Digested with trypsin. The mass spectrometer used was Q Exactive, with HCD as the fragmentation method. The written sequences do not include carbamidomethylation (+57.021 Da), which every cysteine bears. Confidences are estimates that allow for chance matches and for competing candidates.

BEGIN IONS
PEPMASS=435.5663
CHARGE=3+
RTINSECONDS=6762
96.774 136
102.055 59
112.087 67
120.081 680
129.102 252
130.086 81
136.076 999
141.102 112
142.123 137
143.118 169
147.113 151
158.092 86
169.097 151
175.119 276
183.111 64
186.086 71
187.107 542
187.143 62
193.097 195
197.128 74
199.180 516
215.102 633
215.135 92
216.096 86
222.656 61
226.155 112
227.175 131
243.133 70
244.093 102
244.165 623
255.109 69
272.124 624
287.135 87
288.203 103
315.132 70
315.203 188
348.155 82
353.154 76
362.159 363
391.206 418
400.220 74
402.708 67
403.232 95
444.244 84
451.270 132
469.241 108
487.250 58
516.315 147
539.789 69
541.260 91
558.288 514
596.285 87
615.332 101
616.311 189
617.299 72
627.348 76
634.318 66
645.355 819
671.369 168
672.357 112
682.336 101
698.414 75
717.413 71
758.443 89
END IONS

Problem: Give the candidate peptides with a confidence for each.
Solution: LTNASFINEAPK [0.99]

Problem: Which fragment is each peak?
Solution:
mz,ion
102.055,immonium E
120.081,immonium F
129.102,y1-H2O
130.086,y1-NH3
147.113,y1
187.143,a2
197.128,b2-H2O
226.155,y2-H2O
244.165,y2
287.135,int TNA
315.132,int NEA
315.203,y3
400.220,b4
444.244,y4
469.241,b5-H2O
487.250,b5
541.260,y5-NH3
558.288,y5
616.311,b6-H2O
634.318,b6
671.369,y6

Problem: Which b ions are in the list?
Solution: b4, b5 and b6.

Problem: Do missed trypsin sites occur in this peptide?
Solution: No site was missed.

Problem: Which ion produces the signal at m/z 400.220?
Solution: The signal at m/z 400.220 is annotated b4: the first 4 residues (LTNA), charge 1+.

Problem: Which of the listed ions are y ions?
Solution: y1, y2, y3, y4, y5 and y6.